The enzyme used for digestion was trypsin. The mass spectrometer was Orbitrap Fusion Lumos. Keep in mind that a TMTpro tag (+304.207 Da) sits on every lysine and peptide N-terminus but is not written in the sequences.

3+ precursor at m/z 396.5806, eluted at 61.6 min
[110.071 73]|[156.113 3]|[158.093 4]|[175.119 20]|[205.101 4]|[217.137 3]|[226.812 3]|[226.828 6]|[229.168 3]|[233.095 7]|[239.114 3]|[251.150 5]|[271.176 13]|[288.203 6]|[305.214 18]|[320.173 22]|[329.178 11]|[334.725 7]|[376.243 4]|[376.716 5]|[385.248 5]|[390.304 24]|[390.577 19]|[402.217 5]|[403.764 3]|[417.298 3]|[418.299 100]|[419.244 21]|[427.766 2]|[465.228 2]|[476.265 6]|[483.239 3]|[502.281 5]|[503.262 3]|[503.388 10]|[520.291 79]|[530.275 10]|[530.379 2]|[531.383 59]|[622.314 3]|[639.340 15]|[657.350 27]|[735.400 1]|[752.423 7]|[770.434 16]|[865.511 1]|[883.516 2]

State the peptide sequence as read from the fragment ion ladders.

Precursor neutral mass is 1186.720 Da (m/z 396.5806, charge state 3+).

y series, C-terminal residue first, counted from water plus a proton (19.018):
y1 175.119: +156.101 = R
y2 288.203: +113.084 = L/I
y3 419.244: +131.041 = M
y4 520.291: +101.047 = T
y5 657.350: +137.059 = H
y6 770.434: +113.084 = L/I
From the last y ion up to MH+: 417.29 = L/I with the terminal +304.21

We read the b series from the N-terminus, starting from a proton (1.007):
b1 418.299: +417.292 = L/I with the terminal +304.21
b2 531.383: +113.084 = L/I

Matched to LLHTMLR, 1186.718 Da calc. These steps cannot tell L from I.

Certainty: high, 99%
Peak assignments:
110.071	Imm-H
158.093	y1-NH3
175.119	y1
205.101	int(TM-CO)
233.095	int(TM)
239.114	int(HT)
251.150	int(LH)
271.176	y2-NH3
288.203	y2
305.214	intact tag
320.173	y5-H2O++
329.178	y5++
334.725	b3++
376.243	b4-H2O++
376.716	y6-H2O++
385.248	b4++
390.304	a1
390.577	prec-H2O+++
402.217	y3-NH3
418.299	b1
419.244	y3
483.239	int(LHTM)
502.281	y4-H2O
503.262	y4-NH3
503.388	a2
520.291	y4
531.383	b2
639.340	y5-H2O
657.350	y5
752.423	y6-H2O
770.434	y6